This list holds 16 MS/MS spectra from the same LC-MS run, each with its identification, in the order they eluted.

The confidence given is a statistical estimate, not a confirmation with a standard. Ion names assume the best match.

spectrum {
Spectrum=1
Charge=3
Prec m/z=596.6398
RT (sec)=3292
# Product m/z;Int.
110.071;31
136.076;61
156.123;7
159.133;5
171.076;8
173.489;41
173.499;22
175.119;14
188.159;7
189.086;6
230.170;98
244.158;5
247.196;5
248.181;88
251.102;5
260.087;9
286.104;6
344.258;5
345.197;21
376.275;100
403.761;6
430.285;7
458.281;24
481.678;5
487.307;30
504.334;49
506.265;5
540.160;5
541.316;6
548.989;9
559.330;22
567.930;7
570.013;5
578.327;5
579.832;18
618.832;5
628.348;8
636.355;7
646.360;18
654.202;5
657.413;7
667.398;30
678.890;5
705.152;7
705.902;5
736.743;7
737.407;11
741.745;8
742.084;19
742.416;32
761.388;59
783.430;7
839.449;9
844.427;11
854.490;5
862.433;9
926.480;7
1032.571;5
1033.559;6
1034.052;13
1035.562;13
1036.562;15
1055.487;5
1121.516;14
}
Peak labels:
376.275 y1
504.334 y2
667.398 y3
839.449 y5
926.480 y6
345.197 b1
458.281 b2
559.330 b3
646.360 b4
761.388 b5
862.433 b6
1121.516 b9
487.307 y2-NH3
244.158 y2-NH3 2+
541.316 b3-H2O
628.348 b4-H2O
844.427 b6-H2O
430.285 a2
171.076 internal-TS-H2O
189.086 internal-TS
260.087 internal-SGD
136.076 immonium Y
230.170 cleaved tag
Putative peptide: [TMT6plex]-DITSDTSGDYQK[TMT6plex]
Match probability: 99%
Calculated monoisotopic mass: 1786.8991 Da; Explained intensity: 56%

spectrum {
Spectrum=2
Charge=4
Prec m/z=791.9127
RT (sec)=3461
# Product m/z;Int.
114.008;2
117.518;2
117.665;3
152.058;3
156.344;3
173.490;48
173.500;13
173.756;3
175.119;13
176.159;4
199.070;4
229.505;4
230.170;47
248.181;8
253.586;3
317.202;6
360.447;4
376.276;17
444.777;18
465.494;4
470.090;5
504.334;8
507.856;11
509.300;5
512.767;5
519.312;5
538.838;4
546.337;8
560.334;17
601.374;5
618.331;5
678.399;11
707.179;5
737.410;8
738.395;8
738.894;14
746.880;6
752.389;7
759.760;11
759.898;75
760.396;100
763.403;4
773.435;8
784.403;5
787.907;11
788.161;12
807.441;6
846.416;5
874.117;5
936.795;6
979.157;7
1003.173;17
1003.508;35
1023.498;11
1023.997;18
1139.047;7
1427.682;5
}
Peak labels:
376.276 y1
504.334 y2
444.777 y5 2+
509.300 y6 2+
846.416 y12 2+
1023.498 y15 2+
317.202 b1
560.334 b6 2+
737.410 b9 2+
1139.047 b16 2+
519.312 a3
230.170 cleaved tag
1023.997 y15 2+ M+1
Putative peptide: [TMT6plex]-SMVNTK[TMT6plex]PEQAEEESEEVREQK[TMT6plex]
Match probability: 90%
Calculated monoisotopic mass: 3163.6276 Da; Explained intensity: 25%

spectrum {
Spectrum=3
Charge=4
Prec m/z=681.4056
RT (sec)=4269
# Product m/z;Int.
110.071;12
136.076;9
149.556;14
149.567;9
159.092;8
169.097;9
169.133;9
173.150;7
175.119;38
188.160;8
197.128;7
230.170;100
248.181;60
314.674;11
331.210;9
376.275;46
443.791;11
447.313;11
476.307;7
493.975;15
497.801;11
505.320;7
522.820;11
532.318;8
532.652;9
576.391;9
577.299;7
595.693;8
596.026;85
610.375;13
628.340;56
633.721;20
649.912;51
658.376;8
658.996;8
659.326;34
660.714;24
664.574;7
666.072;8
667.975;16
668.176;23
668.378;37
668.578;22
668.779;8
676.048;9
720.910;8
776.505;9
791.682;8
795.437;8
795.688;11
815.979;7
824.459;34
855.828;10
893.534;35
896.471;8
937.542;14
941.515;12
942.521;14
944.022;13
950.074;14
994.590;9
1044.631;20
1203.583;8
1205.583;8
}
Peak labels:
175.119 y1
331.210 y3
628.340 y6
314.674 y6 2+
824.459 y8
937.542 y9
443.791 b4 2+
893.534 b11 2+
596.026 b11 3+
950.074 b12 2+
633.721 b12 3+
666.072 b13 3+
230.170 cleaved tag
Putative peptide: [TMT6plex]-TTK[TMT6plex]PTK[TMT6plex]PAASDLPVPAEGVR
Match probability: 90%
Calculated monoisotopic mass: 2721.5997 Da; Explained intensity: 38%

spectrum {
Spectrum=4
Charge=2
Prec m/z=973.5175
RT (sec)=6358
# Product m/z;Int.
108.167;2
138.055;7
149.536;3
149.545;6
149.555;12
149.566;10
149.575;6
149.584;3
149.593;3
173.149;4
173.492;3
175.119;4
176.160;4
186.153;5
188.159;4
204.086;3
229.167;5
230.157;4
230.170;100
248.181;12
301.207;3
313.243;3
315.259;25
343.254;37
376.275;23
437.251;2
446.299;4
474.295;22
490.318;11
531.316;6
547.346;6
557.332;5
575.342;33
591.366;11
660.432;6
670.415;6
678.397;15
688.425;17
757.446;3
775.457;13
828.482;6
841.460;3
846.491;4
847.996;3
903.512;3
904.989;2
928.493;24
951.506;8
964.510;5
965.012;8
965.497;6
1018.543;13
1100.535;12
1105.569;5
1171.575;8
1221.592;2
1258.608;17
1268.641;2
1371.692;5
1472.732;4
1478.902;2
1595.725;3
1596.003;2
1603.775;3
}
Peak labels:
376.275 y1
490.318 y2
591.366 y3
678.397 y4
841.460 y5
928.493 y6
1100.535 y8
1171.575 y9
1258.608 y10
1371.692 y11
1472.732 y12
1603.775 y13
343.254 b1
474.295 b2
575.342 b3
688.425 b4
775.457 b5
846.491 b6
903.512 b7
1018.543 b8
1105.569 b9
1268.641 b10
557.332 b3-H2O
670.415 b4-H2O
757.446 b5-H2O
828.482 b6-H2O
315.259 a1
446.299 a2
547.346 a3
660.432 a4
964.510 parent-H2O 2+
965.012 parent-NH3 2+
230.170 cleaved tag
Putative peptide: [TMT6plex]-IMTISAGDSYSTNK[TMT6plex]
Match probability: 99%
Calculated monoisotopic mass: 1945.0232 Da; Explained intensity: 76%

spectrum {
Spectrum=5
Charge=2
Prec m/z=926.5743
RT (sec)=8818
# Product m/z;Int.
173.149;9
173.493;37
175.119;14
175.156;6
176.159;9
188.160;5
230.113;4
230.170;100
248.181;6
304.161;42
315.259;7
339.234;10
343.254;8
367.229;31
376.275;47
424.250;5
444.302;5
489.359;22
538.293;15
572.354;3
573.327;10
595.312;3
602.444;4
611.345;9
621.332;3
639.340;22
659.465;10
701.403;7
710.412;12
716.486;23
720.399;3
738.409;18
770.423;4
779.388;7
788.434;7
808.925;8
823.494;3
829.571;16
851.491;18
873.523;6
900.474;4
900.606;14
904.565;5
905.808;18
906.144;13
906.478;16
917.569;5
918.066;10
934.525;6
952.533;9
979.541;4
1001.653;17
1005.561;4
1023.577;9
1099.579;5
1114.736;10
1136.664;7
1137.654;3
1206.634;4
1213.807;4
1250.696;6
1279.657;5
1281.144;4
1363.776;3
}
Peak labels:
376.275 y1
489.359 y2
602.444 y3
659.465 y4
716.486 y5
829.571 y6
900.606 y7
1001.653 y8
1114.736 y9
1213.807 y10
367.229 b1
424.250 b2
538.293 b3
639.340 b4
738.409 b5
851.491 b6
952.533 b7
1023.577 b8
1136.664 b9
1250.696 b11
1363.776 b12
621.332 b4-H2O
720.399 b5-H2O
934.525 b7-H2O
1005.561 b8-H2O
339.234 a1
611.345 a4
710.412 a5
823.494 a6
917.569 parent-H2O 2+
918.066 parent-NH3 2+
230.170 cleaved tag
Putative peptide: [TMT6plex]-HGNTVLTALGGILK[TMT6plex]
Match probability: 99%
Calculated monoisotopic mass: 1851.1348 Da; Explained intensity: 62%

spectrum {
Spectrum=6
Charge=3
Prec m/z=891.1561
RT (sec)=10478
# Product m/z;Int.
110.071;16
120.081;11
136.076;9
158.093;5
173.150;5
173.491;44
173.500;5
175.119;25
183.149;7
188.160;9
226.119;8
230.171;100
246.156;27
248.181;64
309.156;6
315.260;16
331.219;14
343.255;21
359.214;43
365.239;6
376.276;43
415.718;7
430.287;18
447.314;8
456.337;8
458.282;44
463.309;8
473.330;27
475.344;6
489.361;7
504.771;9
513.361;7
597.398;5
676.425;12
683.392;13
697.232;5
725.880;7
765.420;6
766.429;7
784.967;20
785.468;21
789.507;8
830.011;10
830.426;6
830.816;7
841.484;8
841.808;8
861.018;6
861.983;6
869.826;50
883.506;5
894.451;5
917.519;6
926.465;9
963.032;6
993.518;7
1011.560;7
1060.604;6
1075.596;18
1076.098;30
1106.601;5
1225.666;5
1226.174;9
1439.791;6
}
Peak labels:
175.119 y1
246.156 y2
784.967 y12 2+
359.214 b1
458.282 b2
683.392 b4
830.426 b5
993.518 b13 2+
158.093 y1-NH3
766.429 b5-CH4SO
926.465 b6-CH4SO
331.219 a1
430.287 a2
869.826 parent-CH4SO 3+
883.506 internal-PGK[TMT6plex]IEE
230.171 cleaved tag
785.468 y12 2+ M+1
Putative peptide: [TMT6plex]-EVPQM[Oxidation]C[Carbamidomethyl]IPGK[TMT6plex]IEEVVLEAR
Match probability: 90%
Calculated monoisotopic mass: 2670.4490 Da; Explained intensity: 43%

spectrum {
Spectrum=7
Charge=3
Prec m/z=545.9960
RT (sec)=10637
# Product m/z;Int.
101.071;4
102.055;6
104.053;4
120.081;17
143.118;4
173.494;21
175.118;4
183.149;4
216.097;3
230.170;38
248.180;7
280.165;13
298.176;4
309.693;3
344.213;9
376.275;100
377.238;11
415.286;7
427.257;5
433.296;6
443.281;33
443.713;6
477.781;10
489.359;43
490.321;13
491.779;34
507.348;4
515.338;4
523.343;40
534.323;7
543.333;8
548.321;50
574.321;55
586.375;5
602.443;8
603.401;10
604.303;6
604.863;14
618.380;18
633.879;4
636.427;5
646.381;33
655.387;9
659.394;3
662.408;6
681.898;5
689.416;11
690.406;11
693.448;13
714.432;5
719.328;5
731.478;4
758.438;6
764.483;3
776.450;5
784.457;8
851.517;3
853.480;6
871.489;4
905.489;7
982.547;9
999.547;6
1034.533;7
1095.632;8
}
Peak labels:
376.275 y1
489.359 y2
602.443 y3
731.478 y4
377.238 b1
490.321 b2
618.380 b3
689.416 b4
776.450 b5
905.489 b6
1034.533 b7
758.438 b5-H2O
101.071 immonium Q
102.055 immonium E
120.081 immonium F
230.170 cleaved tag
Putative peptide: [TMT6plex]-FLQASEELLK[TMT6plex]
Match probability: 99%
Calculated monoisotopic mass: 1634.9649 Da; Explained intensity: 36%

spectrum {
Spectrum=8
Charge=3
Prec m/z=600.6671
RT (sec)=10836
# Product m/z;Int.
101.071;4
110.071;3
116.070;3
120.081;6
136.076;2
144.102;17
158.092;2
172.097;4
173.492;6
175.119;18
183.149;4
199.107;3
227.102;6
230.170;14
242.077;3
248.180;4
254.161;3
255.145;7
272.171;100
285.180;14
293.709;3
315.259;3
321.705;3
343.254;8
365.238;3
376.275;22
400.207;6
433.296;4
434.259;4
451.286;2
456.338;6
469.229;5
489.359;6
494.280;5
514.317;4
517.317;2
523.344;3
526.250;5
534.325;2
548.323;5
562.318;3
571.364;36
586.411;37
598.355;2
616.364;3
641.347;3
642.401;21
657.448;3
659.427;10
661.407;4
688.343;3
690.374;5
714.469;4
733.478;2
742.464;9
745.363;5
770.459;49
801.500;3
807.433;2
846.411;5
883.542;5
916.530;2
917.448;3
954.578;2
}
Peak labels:
175.119 y1
272.171 y2
688.343 y6
745.363 y7
846.411 y8
917.448 y9
343.254 b1
456.338 b2
571.364 b3
642.401 b4
770.459 b5
883.542 b6
954.578 b7
158.092 y1-NH3
254.161 y2-H2O
255.145 y2-NH3
315.259 a1
742.464 a5
101.071 immonium Q
230.170 cleaved tag
Putative peptide: [TMT6plex]-LLDAQLATGGIMDPR
Match probability: 99%
Calculated monoisotopic mass: 1798.9814 Da; Explained intensity: 55%

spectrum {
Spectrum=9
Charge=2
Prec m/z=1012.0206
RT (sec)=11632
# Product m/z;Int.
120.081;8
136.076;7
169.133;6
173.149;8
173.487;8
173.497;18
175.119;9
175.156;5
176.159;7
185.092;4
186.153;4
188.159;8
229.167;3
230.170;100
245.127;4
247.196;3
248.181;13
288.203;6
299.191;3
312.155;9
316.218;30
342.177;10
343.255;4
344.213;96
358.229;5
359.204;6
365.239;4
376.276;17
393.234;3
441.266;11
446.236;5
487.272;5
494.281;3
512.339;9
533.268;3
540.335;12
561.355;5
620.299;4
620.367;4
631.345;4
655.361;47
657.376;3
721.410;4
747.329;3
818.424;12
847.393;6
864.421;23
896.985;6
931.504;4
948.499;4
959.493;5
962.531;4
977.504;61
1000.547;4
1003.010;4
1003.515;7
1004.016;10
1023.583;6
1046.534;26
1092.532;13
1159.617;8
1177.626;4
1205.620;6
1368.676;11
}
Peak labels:
175.119 y1
359.204 y3
446.236 y4
533.268 y5
620.299 y6
864.421 y8
977.504 y9
1092.532 y10
1205.620 y11
1368.676 y12
344.213 b1
441.266 b2
540.335 b3
655.361 b4
818.424 b5
931.504 b6
1046.534 b7
1159.617 b8
245.127 y2-NH3
342.177 y3-NH3
847.393 y8-NH3
959.493 y9-H2O
316.218 a1
512.339 a3
1003.010 parent-H2O 2+
1003.515 parent-NH3 2+
185.092 internal-SP
312.155 internal-PVD
120.081 immonium F
136.076 immonium Y
230.170 cleaved tag
1004.016 parent-NH3 2+ M+1
Putative peptide: [TMT6plex]-NPVDYIDLPFSSSPSR
Match probability: 99%
Calculated monoisotopic mass: 2022.0261 Da; Explained intensity: 75%

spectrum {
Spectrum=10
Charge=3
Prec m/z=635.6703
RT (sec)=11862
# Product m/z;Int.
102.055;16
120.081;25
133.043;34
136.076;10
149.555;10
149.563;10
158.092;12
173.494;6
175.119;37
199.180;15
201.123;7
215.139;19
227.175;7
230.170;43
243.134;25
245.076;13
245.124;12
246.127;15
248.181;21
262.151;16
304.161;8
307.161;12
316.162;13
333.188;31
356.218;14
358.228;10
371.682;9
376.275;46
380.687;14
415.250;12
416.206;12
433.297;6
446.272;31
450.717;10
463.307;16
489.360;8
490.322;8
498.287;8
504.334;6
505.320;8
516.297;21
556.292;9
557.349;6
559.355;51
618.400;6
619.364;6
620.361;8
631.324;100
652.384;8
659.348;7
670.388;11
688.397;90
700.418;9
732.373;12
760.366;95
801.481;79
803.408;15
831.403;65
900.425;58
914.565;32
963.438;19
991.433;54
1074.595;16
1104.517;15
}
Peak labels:
175.119 y1
262.151 y2
333.188 y3
446.272 y4
559.355 y5
688.397 y6
801.481 y7
914.565 y8
1074.595 y9
358.228 b2
415.250 b3
516.297 b4
631.324 b5
760.366 b6
831.403 b7
991.433 b8
1104.517 b9
158.092 y1-NH3
245.124 y2-NH3
316.162 y3-NH3
670.388 y6-H2O
498.287 b4-H2O
732.373 a6
803.408 a7
963.438 a8
199.180 internal-LI-CO
215.139 internal-IE-CO
227.175 internal-LI
243.134 internal-IE
245.076 internal-DE
356.218 internal-LIE
102.055 immonium E
133.043 immonium C(cam)
230.170 cleaved tag
Putative peptide: [TMT6plex]-GAGTDEAC[Carbamidomethyl]LIEILASR
Match probability: 99%
Calculated monoisotopic mass: 1903.9876 Da; Explained intensity: 73%

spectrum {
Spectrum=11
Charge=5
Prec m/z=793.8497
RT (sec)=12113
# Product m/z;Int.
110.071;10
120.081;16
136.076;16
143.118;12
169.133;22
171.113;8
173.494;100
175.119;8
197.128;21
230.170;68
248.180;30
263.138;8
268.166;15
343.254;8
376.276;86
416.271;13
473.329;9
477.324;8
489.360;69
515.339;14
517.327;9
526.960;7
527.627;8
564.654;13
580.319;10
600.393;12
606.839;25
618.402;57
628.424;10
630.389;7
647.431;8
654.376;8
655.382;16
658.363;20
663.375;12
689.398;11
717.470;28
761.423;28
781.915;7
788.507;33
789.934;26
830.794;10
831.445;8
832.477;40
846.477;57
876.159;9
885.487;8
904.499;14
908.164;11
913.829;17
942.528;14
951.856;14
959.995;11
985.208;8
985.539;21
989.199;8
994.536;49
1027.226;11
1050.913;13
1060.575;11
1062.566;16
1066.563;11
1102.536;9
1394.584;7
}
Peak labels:
376.276 y1
489.360 y2
618.402 y3
717.470 y4
788.507 y5
416.271 b2
515.339 b3
628.424 b4
655.382 b10 2+
761.423 b12 2+
789.934 b13 2+
526.960 b13 3+
846.477 b14 2+
564.654 b14 3+
1066.563 b18 2+
913.829 b21 3+
994.536 b23 3+
600.393 y3-H2O
143.118 internal-LG-CO
169.133 internal-PV-CO
171.113 internal-LG
197.128 internal-PV
268.166 internal-GIP
110.071 immonium H
136.076 immonium Y
230.170 cleaved tag
Putative peptide: [TMT6plex]-SVVLMSHLGRPDGIPMPDK[TMT6plex]YSLEPVAVELK[TMT6plex]
Match probability: 99%
Calculated monoisotopic mass: 3964.2138 Da; Explained intensity: 56%

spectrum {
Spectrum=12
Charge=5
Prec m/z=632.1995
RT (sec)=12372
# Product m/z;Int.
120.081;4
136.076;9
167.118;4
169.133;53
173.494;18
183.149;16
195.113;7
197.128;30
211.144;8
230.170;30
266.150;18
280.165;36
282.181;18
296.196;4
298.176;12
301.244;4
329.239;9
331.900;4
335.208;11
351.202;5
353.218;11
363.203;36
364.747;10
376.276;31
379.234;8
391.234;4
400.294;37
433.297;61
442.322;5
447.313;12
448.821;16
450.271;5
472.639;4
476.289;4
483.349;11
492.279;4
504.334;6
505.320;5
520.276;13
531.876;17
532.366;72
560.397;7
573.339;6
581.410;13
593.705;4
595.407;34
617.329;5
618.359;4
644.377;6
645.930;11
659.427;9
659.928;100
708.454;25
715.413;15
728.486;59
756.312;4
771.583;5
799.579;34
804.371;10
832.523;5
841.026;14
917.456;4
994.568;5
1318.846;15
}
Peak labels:
376.276 y1
433.297 y2
532.366 y3
728.486 y5
364.747 y5 2+
329.239 b1
442.322 b2
799.579 b3
400.294 b3 2+
448.821 b4 2+
595.407 b7 2+
1318.846 b8
659.928 b8 2+
708.454 b9 2+
841.026 b12 2+
301.244 a1
771.583 a3
167.118 internal-PP-CO
169.133 internal-PV-CO
183.149 internal-PI-CO
195.113 internal-PP
197.128 internal-PV
211.144 internal-PI
266.150 internal-PPA
280.165 internal-PVT-H2O
282.181 internal-API
296.196 internal-VPV
298.176 internal-PVT
353.218 internal-APIA
363.203 internal-PPPA
379.234 internal-PAPI
391.234 internal-PPPV
450.271 internal-PAPIA
476.289 internal-PPAPI
520.276 internal-PPPVE
573.339 internal-PPPAPI
617.329 internal-PPPVEP
230.170 cleaved tag
Putative peptide: [TMT6plex]-VIK[TMT6plex]PPPVEPPPAPIAAPVTVPVVGK[TMT6plex]
Match probability: 99%
Calculated monoisotopic mass: 3155.9658 Da; Explained intensity: 81%

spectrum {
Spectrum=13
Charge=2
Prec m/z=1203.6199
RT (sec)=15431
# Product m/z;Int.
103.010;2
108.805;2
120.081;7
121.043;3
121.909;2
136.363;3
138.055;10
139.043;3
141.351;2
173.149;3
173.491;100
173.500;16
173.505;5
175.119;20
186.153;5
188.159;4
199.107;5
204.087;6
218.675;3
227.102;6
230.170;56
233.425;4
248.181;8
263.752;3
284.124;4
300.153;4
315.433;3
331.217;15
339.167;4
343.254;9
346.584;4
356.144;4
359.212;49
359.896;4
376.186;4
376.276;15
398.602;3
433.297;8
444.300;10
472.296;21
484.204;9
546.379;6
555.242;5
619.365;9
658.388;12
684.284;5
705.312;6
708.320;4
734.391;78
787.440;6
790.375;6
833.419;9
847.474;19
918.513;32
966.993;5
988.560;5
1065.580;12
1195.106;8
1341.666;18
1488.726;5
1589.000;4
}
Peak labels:
175.119 y1
658.388 y6
1341.666 y12
1488.726 y13
359.212 b1
472.296 b2
619.365 b3
734.391 b4
847.474 b5
918.513 b6
1065.580 b7
331.217 a1
444.300 a2
1195.106 parent-NH3 2+
199.107 internal-PE-CO
227.102 internal-PE
300.153 internal-DIA
356.144 internal-PEE
376.186 internal-IFD
484.204 internal-PEEQ
555.242 internal-PEEQA
684.284 internal-PEEQAE
120.081 immonium F
230.170 cleaved tag
Putative peptide: [TMT6plex]-EIFDIAFPEEQAEALAVER
Match probability: 99%
Calculated monoisotopic mass: 2405.2317 Da; Explained intensity: 59%

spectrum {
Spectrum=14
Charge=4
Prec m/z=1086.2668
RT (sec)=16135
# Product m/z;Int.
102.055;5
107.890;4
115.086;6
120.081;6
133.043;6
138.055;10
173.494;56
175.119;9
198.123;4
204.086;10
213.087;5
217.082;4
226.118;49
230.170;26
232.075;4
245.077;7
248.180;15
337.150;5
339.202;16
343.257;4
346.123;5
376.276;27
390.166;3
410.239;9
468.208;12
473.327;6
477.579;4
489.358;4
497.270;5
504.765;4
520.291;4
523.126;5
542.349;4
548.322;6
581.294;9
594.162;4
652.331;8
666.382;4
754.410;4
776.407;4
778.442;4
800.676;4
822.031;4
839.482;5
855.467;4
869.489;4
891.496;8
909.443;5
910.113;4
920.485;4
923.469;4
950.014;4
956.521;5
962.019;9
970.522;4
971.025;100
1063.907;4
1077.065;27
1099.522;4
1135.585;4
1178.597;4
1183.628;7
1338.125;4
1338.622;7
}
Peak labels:
175.119 y1
520.291 y4
776.407 y6
923.469 y7
1183.628 y9
971.025 y14 2+
1077.065 y16 2+
1338.125 y20 2+
468.208 b4
581.294 b5
652.331 b6
962.019 y14-H2O 2+
339.202 internal-PQL
346.123 internal-TDE
410.239 internal-PQLA
497.270 internal-PQLAS
523.126 internal-C[Carbamidomethyl]C[Carbamidomethyl]SD
102.055 immonium E
120.081 immonium F
133.043 immonium C(cam)
230.170 cleaved tag
1338.622 y20 2+ M+1
Putative peptide: [Acetyl]-AEPQLASSGLTDEAALAC[Carbamidomethyl]C[Carbamidomethyl]SDPDPSTK[TMT6plex]DFLFQQTMLR
Match probability: 90%
Calculated monoisotopic mass: 4341.0442 Da; Explained intensity: 47%

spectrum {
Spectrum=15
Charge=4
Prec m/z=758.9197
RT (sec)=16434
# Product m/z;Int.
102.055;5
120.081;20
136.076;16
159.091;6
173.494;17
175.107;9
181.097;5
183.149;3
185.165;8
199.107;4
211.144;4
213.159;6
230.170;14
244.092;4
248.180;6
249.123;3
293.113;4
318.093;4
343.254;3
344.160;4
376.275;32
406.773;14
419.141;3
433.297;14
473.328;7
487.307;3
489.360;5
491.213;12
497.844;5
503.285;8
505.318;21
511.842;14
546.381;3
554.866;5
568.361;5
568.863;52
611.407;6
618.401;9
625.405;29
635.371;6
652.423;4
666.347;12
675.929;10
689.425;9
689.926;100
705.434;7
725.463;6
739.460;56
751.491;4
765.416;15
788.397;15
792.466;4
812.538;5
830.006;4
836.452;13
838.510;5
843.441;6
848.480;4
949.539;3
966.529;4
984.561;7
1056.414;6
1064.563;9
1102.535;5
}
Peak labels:
175.107 y2
812.538 b4
406.773 b4 2+
511.842 b6 2+
568.863 b7 2+
625.405 b8 2+
689.926 b9 2+
739.460 b10 2+
838.510 b12 2+
984.561 b14 2+
181.097 internal-PT-H2O
183.149 internal-PL-CO
185.165 internal-LV-CO
199.107 internal-PT
211.144 internal-PL
213.159 internal-LV
249.123 internal-FT
293.113 internal-YE
318.093 internal-SDD
419.141 internal-TSDD
491.213 internal-PTYE
102.055 immonium E
120.081 immonium F
136.076 immonium Y
230.170 cleaved tag
Putative peptide: [TMT6plex]-K[TMT6plex]GPAPLNLEVPTYEFTSDDLVIVG
Match probability: 90%
Calculated monoisotopic mass: 3031.6523 Da; Explained intensity: 57%

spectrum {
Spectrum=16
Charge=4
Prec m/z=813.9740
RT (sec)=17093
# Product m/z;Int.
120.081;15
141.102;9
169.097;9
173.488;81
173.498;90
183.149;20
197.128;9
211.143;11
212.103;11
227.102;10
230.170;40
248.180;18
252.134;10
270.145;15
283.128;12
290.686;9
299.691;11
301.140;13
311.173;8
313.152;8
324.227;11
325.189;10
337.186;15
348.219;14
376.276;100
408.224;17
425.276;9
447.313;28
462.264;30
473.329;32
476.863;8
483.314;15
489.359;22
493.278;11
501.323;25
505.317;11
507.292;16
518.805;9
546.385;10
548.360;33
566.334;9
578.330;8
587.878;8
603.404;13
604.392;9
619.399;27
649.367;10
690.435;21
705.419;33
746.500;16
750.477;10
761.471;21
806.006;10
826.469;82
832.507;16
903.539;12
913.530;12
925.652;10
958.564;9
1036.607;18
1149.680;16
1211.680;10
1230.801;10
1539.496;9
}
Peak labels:
376.276 y1
447.313 y2
548.360 y3
619.399 y4
690.435 y5
761.471 y6
832.507 y7
903.539 y8
705.419 y14 2+
501.323 b3
826.469 b6
1036.607 b8
1149.680 b9
483.314 b3-H2O
473.329 a3
212.103 internal-PGG
252.134 internal-TPA-H2O
270.145 internal-TPA
311.173 internal-PAAA
313.152 internal-TPGG
324.227 internal-PLL
325.189 internal-PGGL
337.186 internal-PPAA
408.224 internal-PPAAA
425.276 internal-PLLT
507.292 internal-PPAAAV
230.170 cleaved tag
Putative peptide: [TMT6plex]-AVTPPMPLLTPATPGGLPPAAAVAAAAATAK[TMT6plex]
Match probability: 90%
Calculated monoisotopic mass: 3251.8721 Da; Explained intensity: 53%

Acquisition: This one is from Sus scrofa domesticus. The proteins underwent trypsin digestion. MS/MS on Orbitrap Fusion, fragmentation by HCD.